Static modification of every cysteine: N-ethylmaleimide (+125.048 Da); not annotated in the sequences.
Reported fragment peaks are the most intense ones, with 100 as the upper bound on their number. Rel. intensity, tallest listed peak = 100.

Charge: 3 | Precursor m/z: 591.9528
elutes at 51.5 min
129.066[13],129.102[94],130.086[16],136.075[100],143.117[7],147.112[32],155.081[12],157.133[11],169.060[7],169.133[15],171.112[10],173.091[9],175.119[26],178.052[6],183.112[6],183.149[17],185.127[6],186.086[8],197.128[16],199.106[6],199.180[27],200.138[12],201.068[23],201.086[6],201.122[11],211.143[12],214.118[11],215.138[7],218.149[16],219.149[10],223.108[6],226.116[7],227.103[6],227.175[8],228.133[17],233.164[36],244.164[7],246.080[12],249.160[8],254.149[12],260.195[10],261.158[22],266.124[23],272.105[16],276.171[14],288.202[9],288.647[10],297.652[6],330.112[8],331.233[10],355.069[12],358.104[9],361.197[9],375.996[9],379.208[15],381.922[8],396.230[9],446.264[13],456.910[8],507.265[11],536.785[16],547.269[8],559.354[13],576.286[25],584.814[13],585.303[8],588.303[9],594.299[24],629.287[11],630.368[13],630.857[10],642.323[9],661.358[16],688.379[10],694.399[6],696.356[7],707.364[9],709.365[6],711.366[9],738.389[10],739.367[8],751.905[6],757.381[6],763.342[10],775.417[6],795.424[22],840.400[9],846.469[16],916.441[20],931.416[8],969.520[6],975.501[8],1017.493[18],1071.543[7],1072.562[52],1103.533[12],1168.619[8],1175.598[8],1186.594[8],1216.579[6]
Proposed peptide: HQIQSYTCEIDALK - 99%
Precursor mass error: -2.1 ppm | Share of listed intensity explained: 33% | Backbone bonds with an ion: 11 of 13 | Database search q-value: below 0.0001 | Protein: Desmin (Des, P48675) | Residues: 325-338 | Protein's organism: Rattus norvegicus | Neutral mass: 1772.837 Da | Order not shown by the fragments: H1-Q2, E9-I10
Fragment ions:
* 136.075 = Y immonium
* 129.102 = y1-H2O
* 147.112 = y1
* 576.286 = b5-H2O
* 594.299 = b5
* 266.124 = b2
* 916.441 = y7
* 1017.493 = y8
* 130.086 = y1-NH3
* 379.208 = b3
* 446.264 = y4
* 507.265 = b4
* 331.233 = y3
* 288.647 = b5-H2O^2
* 688.379 = y6
* 260.195 = y2
* 840.400 = b7-H2O
* 361.197 = b3-H2O
* 297.652 = b5^2

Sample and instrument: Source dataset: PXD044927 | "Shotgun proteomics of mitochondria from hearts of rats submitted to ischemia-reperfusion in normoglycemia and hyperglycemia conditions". Origin (species): Rattus norvegicus. The sample: material: cardiac mitochondria; treatment: ex vivo ischemia-reperfusion; medium: hyperglycemic Krebs-Henseleit buffer. The peptides result from digestion with trypsin. Tandem mass spectra were obtained on Q Exactive HF.